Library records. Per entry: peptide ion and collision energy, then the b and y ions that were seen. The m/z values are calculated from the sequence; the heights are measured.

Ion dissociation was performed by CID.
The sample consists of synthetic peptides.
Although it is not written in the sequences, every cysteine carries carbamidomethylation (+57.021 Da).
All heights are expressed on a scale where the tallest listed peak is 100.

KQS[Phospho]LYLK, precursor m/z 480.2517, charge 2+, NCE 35
147.11	9	y1
257.16	7	b2
260.20	11	y2
407.20	2	b6++
416.20	5	y6++
423.26	100	y3
424.16	6	b3
536.34	15	y4
537.24	5	b4
700.31	7	b5
703.34	13	y5
813.39	28	b6
831.40	6	y6

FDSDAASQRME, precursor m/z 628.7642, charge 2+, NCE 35
263.10	16	b2
279.10	12	y2
325.65	2	y5++
350.13	8	b3
396.69	4	y7++
435.20	41	y3
465.16	18	b4
489.72	31	b9++
497.72	27	y9++
536.20	49	b5
555.24	65	b10++
563.26	29	y4
607.24	94	b6
650.29	100	y5
694.27	12	b7
721.33	67	y6
792.37	31	y7
822.33	24	b8
907.39	16	y8
978.43	31	b9
994.43	37	y9
1109.45	12	y10

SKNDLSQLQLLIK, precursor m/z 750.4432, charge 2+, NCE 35
216.13	4	b2
260.20	20	y2
323.16	1	b6++
330.18	6	b3
364.26	1	y6++
373.28	23	y3
428.29	4	y7++
443.74	4	b8++
445.20	23	b4
471.80	6	y8++
486.36	22	y4
507.76	5	b9++
528.34	10	y9++
558.29	27	b5
564.31	12	b10++
585.86	4	y10++
614.42	22	y5
620.85	21	b11++
642.88	20	y11++
645.32	12	b6
677.39	16	b12++
706.93	12	y12++
727.51	35	y6
773.38	11	b7
855.57	20	y7
886.46	20	b8
942.60	100	y8
1014.52	23	b9
1055.68	44	y9
1127.61	32	b10
1170.71	27	y10
1240.69	63	b11
1284.75	65	y11
1353.77	44	b12

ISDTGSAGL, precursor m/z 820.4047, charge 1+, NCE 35
260.16	2	y3
347.19	2	y4
404.21	5	y5
417.20	5	b4
474.22	13	b5
505.26	20	y6
561.25	20	b6
620.29	18	y7
632.29	100	b7
689.31	58	b8
707.32	10	y8